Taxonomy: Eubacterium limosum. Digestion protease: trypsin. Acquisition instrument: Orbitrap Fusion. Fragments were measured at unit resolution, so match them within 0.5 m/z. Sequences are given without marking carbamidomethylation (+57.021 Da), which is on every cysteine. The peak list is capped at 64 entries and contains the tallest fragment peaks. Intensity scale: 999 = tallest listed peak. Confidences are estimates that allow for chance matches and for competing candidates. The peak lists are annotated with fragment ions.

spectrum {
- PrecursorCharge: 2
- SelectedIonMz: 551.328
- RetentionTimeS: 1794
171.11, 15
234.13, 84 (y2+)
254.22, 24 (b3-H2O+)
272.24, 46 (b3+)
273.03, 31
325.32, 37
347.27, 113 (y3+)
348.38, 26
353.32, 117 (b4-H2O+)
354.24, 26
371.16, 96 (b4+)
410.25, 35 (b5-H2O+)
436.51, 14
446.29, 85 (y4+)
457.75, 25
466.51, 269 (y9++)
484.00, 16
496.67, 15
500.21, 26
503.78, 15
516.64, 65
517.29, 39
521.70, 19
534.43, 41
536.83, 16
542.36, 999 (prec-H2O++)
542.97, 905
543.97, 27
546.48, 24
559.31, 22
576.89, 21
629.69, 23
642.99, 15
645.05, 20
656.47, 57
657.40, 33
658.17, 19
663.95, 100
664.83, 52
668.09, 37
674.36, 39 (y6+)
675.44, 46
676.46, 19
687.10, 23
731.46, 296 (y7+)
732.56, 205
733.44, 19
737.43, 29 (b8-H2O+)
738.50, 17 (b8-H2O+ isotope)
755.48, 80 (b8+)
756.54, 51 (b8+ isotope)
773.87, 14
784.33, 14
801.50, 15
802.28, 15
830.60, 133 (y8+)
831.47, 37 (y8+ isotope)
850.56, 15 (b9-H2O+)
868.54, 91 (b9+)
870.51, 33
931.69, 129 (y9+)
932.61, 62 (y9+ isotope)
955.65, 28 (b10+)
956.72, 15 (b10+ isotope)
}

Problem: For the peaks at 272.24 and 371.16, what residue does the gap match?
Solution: The observed gap, 98.92, agrees with the residue mass of valine (V), 99.07.

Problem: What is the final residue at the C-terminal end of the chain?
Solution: Lysine, K.

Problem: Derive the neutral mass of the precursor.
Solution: M = (m/z − 1.00728) × 2 = 1100.641 Da.

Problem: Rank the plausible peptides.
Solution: GLTVGDIVISK, confident

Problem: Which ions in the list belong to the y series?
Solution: y2, y3, y4, y6, y7, y8 and y9.